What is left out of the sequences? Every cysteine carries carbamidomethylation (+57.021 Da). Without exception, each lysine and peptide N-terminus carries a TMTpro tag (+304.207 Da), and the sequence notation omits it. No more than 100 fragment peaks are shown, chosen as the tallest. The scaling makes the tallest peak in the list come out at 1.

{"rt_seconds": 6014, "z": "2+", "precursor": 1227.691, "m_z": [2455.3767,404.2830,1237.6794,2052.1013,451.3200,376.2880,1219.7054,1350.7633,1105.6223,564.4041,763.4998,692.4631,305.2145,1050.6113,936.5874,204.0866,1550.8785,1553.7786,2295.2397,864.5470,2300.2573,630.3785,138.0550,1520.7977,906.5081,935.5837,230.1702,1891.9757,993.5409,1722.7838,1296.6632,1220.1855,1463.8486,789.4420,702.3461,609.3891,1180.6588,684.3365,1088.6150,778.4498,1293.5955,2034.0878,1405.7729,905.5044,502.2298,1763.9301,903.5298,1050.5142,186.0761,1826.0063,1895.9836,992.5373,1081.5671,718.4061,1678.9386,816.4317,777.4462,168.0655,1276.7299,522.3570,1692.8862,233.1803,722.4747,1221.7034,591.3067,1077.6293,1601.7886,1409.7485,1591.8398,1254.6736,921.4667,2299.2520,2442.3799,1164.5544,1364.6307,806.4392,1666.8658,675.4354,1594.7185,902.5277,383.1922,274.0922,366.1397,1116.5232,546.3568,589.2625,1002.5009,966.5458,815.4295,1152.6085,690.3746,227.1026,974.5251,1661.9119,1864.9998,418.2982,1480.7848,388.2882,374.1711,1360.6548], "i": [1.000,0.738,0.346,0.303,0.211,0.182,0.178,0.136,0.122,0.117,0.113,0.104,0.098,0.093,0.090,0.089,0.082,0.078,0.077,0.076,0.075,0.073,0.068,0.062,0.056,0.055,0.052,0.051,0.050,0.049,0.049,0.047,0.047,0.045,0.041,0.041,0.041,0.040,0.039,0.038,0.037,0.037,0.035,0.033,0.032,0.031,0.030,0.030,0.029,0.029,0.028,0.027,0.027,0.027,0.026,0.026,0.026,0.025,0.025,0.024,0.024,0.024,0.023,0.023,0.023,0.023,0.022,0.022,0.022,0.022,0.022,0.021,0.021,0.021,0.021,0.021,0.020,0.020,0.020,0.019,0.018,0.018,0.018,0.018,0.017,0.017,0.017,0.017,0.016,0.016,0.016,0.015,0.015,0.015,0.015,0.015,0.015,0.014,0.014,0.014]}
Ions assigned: y1 +K 451.3200, y2 +L 564.4041, y3 +Q 692.4631, y4 +A 763.4998, y5 +T 864.5470, y6 +A 935.5837, y7 +D 1050.6113, b1 +V 404.2830, b3 +PE 630.3785, b4 +F 777.4462, b5 +Q 905.5044, b6 +S 992.5373, b7 +L 1105.6223, y3-NH3 675.4354, y16-NH3 2034.0878, b6-H2O 974.5251, a1 376.2880, a7 1077.6293, PEF internal 374.1711, PEFQ internal 502.2298, PEFQS internal 589.2625, PEFQSL internal 702.3461, tag ion 305.2145
Putative peptide: VPEFQSLIGEDATAQLK
Assignment confidence: 99%
Elemental formula: C98[13C]14H182N22[15N]4O34
Theoretical neutral mass: 2453.3663 Da
Explained intensity: 34%
Bond coverage: 13 of 16
Source protein: Mannose-6-phosphate isomerase (Mpi, Q68FX1)
Taxon: Rattus norvegicus
Residues the ladder does not order: P2-E3, I8-E10

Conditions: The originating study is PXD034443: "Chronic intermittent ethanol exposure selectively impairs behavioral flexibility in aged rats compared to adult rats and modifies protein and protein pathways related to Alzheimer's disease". The specimen is from Rattus norvegicus. Conditions of this sample: material: hippocampus; time: young adult (8 weeks old at start); tmt mix: ethanol gavage and water gavage rats; fraction: 4. The digest was prepared with trypsin. Spectra from Q Exactive HF.